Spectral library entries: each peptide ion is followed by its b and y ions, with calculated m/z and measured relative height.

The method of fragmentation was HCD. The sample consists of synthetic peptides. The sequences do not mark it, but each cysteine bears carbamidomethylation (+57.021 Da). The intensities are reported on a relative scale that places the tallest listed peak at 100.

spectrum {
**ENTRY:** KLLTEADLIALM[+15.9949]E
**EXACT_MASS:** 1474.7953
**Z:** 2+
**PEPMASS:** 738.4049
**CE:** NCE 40
Mass|RelativeIntensity|annotation
148.0604|12|y1
242.1863|6|b2
295.0958|100|y2
355.2704|12|b3
386.2160|1|b7^2
408.1799|9|y3
442.7580|3|b8^2
456.3181|4|b4
479.2170|2|y4
585.3607|7|b5
656.3978|9|b6
771.4247|39|b7
884.5088|58|b8
997.5928|15|b9
1068.6299|20|b10
}

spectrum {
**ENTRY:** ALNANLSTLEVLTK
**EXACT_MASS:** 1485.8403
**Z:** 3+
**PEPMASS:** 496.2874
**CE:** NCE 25
Mass|RelativeIntensity|annotation
147.1128|26|y1
185.1284|100|b2
299.1714|42|b3
460.3130|23|y4
484.2514|46|b5
589.3555|59|y5
597.3355|48|b6
702.4396|27|y6
803.4873|49|y7
}

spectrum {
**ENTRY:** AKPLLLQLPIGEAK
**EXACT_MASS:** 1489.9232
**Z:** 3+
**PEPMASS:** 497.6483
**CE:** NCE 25
Mass|RelativeIntensity|annotation
147.1128|1|y1
200.1394|9|b2
218.1499|3|y2
262.1837|1|b5^2
297.1921|1|b3
307.6790|41|y6^2
318.7258|3|b6^2
347.1925|1|y3
364.2211|6|y7^2
382.7551|15|b7^2
404.2140|7|y4
410.2762|1|b4
428.2504|1|y8^2
439.2971|4|b8^2
484.7924|1|y9^2
487.8235|1|b9^2
517.2980|5|y5
523.3602|11|b5
541.3344|1|y10^2
614.3508|100|y6
636.4443|9|b6
646.4028|13|y12^2
710.4503|1|y13^2
727.4349|17|y7
764.5029|31|b7
855.4935|6|y8
877.5870|10|b8
968.5775|1|y9
1081.6616|1|y10
}

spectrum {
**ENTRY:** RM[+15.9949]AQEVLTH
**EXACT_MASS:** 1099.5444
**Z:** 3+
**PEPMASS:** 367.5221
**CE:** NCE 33
Mass|RelativeIntensity|annotation
152.5755|2|b2^2
156.0768|100|y1
257.1244|26|y2
304.1438|16|b2
370.2085|14|y3
375.1809|14|b3
469.2769|4|y4
503.2395|9|b4
598.3195|2|y5
632.2820|8|b5
}

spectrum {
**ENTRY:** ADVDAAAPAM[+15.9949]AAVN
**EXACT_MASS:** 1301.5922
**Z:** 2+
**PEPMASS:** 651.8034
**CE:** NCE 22
Mass|RelativeIntensity|annotation
133.0608|27|y1
187.0713|2|b2
232.1292|20|y2
286.1397|5|b3
303.1663|2|y3
374.2034|2|y4
401.1667|9|b4
472.2038|17|b5
521.2388|2|y5
543.2409|38|b6
592.2759|1|y6
614.2780|56|b7
689.3287|100|y7
711.3308|1|b8
760.3658|27|y8
782.3679|1|b9
831.4029|7|y9
902.4400|2|y10
929.4033|4|b10
1000.4404|7|b11
1017.4670|2|y11
1071.4775|21|b12
1170.5459|11|b13
}

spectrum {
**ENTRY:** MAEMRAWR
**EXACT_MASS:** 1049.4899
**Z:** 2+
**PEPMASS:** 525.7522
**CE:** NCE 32
Mass|RelativeIntensity|annotation
175.1190|47|y1
203.0849|30|b2
294.6719|2|y4^2
332.1275|14|b3
360.1921|100|y5^2
361.1983|8|y2
424.7134|7|y6^2
432.2354|16|y3
460.2320|11|y7^2
619.2690|7|b5
690.3062|8|b6
719.3770|2|y5
876.3855|20|b7
919.4567|2|y7
}

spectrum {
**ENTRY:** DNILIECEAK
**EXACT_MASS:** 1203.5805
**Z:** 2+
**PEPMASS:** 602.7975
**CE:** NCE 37
Mass|RelativeIntensity|annotation
147.1128|4|y1
218.1499|11|y2
230.0771|100|b2
343.1612|19|b3
347.1925|5|y3
456.2453|2|b4
488.2626|1|y8^2
507.2232|21|y4
569.3293|1|b5
636.2657|21|y5
749.3498|26|y6
862.4339|21|y7
975.5179|2|y8
}